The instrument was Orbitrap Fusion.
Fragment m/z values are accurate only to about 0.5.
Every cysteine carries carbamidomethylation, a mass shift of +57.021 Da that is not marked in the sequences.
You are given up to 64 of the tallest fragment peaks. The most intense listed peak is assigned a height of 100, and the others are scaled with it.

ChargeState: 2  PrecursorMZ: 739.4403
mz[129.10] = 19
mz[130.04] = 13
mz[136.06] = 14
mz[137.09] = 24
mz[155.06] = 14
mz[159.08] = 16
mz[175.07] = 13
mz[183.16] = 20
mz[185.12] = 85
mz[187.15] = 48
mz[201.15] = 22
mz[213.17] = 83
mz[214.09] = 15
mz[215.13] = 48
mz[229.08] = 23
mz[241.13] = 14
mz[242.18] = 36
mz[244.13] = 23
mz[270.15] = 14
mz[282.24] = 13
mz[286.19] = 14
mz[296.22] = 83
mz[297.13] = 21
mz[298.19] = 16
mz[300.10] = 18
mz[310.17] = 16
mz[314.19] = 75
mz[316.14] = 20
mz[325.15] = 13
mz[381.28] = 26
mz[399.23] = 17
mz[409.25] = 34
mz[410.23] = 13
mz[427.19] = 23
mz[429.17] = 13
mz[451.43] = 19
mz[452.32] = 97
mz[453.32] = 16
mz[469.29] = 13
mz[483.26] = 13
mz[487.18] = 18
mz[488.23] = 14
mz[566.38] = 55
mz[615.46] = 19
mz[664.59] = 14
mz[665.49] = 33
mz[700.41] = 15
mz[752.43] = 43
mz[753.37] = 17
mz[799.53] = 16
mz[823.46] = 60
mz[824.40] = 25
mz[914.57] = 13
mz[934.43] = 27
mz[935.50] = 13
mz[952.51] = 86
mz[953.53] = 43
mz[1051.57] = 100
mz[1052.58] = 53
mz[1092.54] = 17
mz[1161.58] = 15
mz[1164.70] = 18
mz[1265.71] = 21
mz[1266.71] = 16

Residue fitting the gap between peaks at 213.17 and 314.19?
The step is 101.02; threonine (T) has residue mass 101.05 and matches it.

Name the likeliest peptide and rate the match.
VLTIVEASVNPISK[+8.0142] (99%)

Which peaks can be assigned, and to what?
155.06: y(1) +K[+8.0142] | 242.18: y(2) +S | 452.32: y(4) +PI | 566.38: y(5) +N | 665.49: y(6) +V | 752.43: y(7) +S | 823.46: y(8) +A | 952.51: y(9) +E | 1051.57: y(10) +V | 1164.70: y(11) +I | 1265.71: y(12) +T | 213.17: b(2) +VL | 314.19: b(3) +T | 427.19: b(4) +I | 137.09: y(1)-H2O | 296.22: b(3)-H2O | 409.25: b(4)-H2O | 185.12: a(2) | 286.19: a(3) | 399.23: a(4) | 410.23: b(4)-H2O iso1 | 453.32: y(4) iso1 | 753.37: y(7) iso1 | 824.40: y(8) iso1 | 953.53: y(9) iso1 | 1052.58: y(10) iso1 | 1266.71: y(12) iso1